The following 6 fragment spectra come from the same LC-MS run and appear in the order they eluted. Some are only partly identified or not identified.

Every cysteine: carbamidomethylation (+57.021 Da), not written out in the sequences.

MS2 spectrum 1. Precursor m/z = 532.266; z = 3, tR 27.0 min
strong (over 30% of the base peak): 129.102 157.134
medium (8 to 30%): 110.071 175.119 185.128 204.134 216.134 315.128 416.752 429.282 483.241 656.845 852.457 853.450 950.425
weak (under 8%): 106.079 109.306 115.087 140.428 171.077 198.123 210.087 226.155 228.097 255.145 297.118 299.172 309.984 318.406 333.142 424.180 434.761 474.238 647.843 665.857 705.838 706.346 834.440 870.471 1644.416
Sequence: AIGSTSKPQES(+79.97)PKGK, 90%
Modified residues: phosphorylation on S11 | Bonds covered: 5 of 14
Ion assignments: 157.13 a2 | 129.10 y1-H2O | 852.46 b9-H2O | 216.13 int(SK) | 656.85 y13-H3PO4 2+ | 185.13 b2 | 950.43 y8 | 429.28 y4 | 204.13 y2 | 853.45 b9-NH3 | 226.16 int(KP) | 198.12 int(SK-H2O) | 705.84 y13 2+ | 870.47 b9 | 333.14 int(GSTS)

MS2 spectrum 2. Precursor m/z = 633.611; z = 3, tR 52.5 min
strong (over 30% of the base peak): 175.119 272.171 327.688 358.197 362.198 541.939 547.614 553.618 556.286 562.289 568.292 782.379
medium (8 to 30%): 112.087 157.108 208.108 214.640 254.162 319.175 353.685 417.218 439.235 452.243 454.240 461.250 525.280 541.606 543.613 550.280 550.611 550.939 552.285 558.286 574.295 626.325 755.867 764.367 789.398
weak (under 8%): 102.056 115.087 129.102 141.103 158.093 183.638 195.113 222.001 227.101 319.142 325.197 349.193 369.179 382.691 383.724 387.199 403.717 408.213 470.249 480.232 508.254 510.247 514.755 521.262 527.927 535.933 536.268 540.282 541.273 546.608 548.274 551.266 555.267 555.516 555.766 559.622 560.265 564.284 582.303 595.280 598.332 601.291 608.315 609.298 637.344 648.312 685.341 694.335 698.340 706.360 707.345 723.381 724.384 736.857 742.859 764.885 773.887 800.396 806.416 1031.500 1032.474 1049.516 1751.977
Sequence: RPAEATSS(+79.97)PTS(+79.97)PERPR, 80% / RPAEATS(+79.97)SPTS(+79.97)PERPR, 15%
The doubt is over which residue is modified.
Ion assignments for the first candidate: 327.69 y5 2+ | 362.20 y6-H3PO4 2+ | 272.17 y2 | 782.38 b8-H3PO4 | 175.12 y1 | 214.64 y3 2+ | 157.11 y1-H2O | 626.33 b6 | 112.09 imm. R-NH3 | 454.24 b4 | 525.28 b5 | 461.25 y8-H3PO4 2+ | 254.16 b2 | 319.18 y5-NH3 2+ | 598.33 a6 | 369.18 int(PAEA) | 637.34 y5-NH3 | 508.25 b5-NH3 | 608.32 b6-H2O | 723.38 y6-H3PO4 | 609.30 b6-NH3 | 102.06 imm. E | 325.20 b3 | 158.09 y1-NH3 | 540.28 y4-NH3

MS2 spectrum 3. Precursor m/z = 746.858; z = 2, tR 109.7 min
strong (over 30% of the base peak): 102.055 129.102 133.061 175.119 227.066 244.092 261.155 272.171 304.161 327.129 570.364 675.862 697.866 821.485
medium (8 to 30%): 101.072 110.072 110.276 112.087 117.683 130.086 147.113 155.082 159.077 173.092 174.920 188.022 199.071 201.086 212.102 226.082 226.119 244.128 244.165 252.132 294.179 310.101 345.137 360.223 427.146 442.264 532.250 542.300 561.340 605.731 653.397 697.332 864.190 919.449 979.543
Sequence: DQTASAPAT(+79.97)PLVNK, 98%
Modified residues: phosphorylation on T9 | Bonds covered: 7 of 13
Ion assignments: 129.10 y1-H2O | 244.09 b2 | 570.36 y5 | 327.13 b3-H2O | 821.49 y8-H3PO4 | 697.87 p-H3PO4 2+ | 261.16 y2 | 227.07 b2-NH3 | 130.09 y1-NH3 | 653.40 y6-H3PO4 | 360.22 y3 | 173.09 int(TA) | 226.08 b2-H2O | 919.45 y8 | 147.11 y1 | 345.14 b3 | 159.08 int(AS) | 979.54 y10-H3PO4 | 244.13 y2-NH3 | 155.08 int(TA-H2O) | 101.07 imm. Q

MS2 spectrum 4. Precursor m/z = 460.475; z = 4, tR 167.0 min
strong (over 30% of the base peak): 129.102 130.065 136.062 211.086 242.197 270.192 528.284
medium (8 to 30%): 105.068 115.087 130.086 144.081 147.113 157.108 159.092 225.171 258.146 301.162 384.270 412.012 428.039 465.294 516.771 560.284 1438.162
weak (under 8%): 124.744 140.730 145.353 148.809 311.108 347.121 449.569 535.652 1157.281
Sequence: RIPS(+79.97)WSGRPIWM(+15.99)EK, 85%
Modified residues: phosphorylation on S4 and oxidation on M12 | Bonds covered: 4 of 13
Ion assignments: 528.28 y9-CH4SO 2+ | 242.20 a2 | 129.10 y1-H2O | 270.19 b2 | 130.09 y1-NH3 | 560.28 y9 2+ | 159.09 imm. W | 258.15 y2-H2O | 147.11 y1 | 516.77 y8 2+ | 301.16 int(SGR)

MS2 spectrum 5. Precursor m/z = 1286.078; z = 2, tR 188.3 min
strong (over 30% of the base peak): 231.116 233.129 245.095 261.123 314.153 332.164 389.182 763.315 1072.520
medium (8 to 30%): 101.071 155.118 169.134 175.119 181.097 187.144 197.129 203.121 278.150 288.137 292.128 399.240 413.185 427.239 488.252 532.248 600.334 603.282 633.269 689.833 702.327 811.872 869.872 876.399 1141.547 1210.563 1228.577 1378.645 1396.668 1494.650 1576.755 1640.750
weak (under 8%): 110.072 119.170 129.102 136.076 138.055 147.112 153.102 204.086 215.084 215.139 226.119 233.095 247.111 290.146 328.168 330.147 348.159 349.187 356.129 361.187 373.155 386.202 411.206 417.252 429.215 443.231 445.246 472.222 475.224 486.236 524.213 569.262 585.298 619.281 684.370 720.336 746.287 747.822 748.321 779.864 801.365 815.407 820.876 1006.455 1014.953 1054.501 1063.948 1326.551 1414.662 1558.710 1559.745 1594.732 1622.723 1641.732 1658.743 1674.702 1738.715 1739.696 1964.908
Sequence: VMTIPYQPM(+15.99)PASS(+79.97)PVICAGGQDR, 95%
Modified residues: oxidation on M9 and phosphorylation on S13 | Bonds covered: 14 of 22
Ion assignments: 389.18 int(PYQ) | 314.15 b3-H2O | 1072.52 y10 | 332.16 b3 | 763.32 y7 | 261.12 int(PY) | 231.12 b2 | 245.10 int(PM(+15.99)) | 233.13 int(PY-CO) | 876.40 y8 | 1396.67 y14-H3PO4 | 175.12 y1 | 203.12 a2 | 532.25 y5 | 603.28 y6 | 101.07 imm. Q | 413.19 int(PM(+15.99)PA) | 427.24 b4-H2O | 1494.65 y14 | 633.27 int(PYQPM(+15.99)) | 187.14 int(TI-CO) | 169.13 int(PV-CO) | 1640.75 y16-H3PO4 | 869.87 y16 2+ | 292.13 int(YQ) | 197.13 int(PV) | 1141.55 y11-H3PO4 | 1228.58 b11-NH3 | 1738.72 y16 | 475.22 y4 | 136.08 imm. Y | 815.41 b7-H2O | 746.29 y7-NH3 | 215.08 int(MT-H2O) | 417.25 a4 | 233.10 int(MT) | 445.25 b4 | 748.32 y14 2+ iso1 | 486.24 int(PYQP) | 290.15 y2 | 215.14 int(TI) | 747.82 y14 2+ | 1063.95 y19 2+ | 820.88 y16-H3PO4 2+ | 1054.50 y10-H2O | 1326.55 y12 | 443.23 int(MTIP) | 373.16 int(QPM(+15.99)) | 226.12 int(QP)

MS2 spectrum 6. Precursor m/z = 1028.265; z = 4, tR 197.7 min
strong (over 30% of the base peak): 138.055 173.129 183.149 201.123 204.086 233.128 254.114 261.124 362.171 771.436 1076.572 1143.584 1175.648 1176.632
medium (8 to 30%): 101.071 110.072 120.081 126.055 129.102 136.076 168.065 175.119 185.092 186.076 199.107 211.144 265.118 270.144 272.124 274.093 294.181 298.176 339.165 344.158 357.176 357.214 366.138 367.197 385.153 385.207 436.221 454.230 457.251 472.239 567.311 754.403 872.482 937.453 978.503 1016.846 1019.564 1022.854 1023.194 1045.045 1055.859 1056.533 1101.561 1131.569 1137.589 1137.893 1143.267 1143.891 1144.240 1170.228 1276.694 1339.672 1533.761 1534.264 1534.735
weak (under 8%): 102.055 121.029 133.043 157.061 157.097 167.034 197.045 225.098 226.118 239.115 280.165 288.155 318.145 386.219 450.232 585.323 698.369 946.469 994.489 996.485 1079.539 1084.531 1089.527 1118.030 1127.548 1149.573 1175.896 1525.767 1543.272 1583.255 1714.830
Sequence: TVSSPIPYTPSPSSSRPIS(+79.97)PGLSYASHTVGFTPPTSLTR, 30% / TVSSPIPYTPS(+79.97)PSSSRPISPGLSYASHTVGFTPPTSLTR, 25% / TVSSPIPYT(+79.97)PSPSSSRPISPGLSYASHTVGFTPPTSLTR, 10% / TVSSPIPY(+79.97)TPSPSSSRPISPGLSYASHTVGFTPPTSLTR, 5%
The doubt is over which residue is modified.
Ion assignments for the first candidate: 173.13 a2 | 771.44 y7 | 201.12 b2 | 1076.57 y10 | 362.17 int(PYT) | 1175.65 y11 | 254.11 int(SSP-H2O) | 1534.26 y29 2+ | 1276.69 y12 | 110.07 imm. H | 872.48 y8 | 1019.56 y9 | 357.18 b4-H2O | 175.12 y1 | 120.08 imm. F | 1045.05 y20 2+ | 270.14 b3-H2O | 454.23 b5-H2O | 136.08 imm. Y | 272.12 int(SSP) | 1533.76 y30-H3PO4 2+ | 344.16 int(PYT-H2O) | 567.31 b6-H2O | 385.21 int(SSPI) | 472.24 b5 | 298.18 int(SPI) | 754.40 y7-NH3 | 288.16 b3 | 698.37 y13-H2O 2+ | 386.22 y7 2+ | 585.32 b6 | 1079.54 y21-H3PO4 2+ | 1714.83 y32 2+ | 280.17 y5-H2O 2+ | 1175.90 y33 3+

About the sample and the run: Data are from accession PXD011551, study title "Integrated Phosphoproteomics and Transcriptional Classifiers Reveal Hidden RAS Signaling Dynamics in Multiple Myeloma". The sample under study is from Homo sapiens. Phosphoproteomics of human multiple myeloma cell lines to study RAS-related signaling. Here two lines, MM.1S and AMO-1, are profiled in three biological replicates each, label-free. Recorded for this sample: health: multiple myeloma; strain: MM.1S; extract: phosphopeptide enrichment (Fe3+-IMAC). The enzyme used for digestion was trypsin. Spectra were acquired by HCD fragmentation; the instrument was Q Exactive Plus.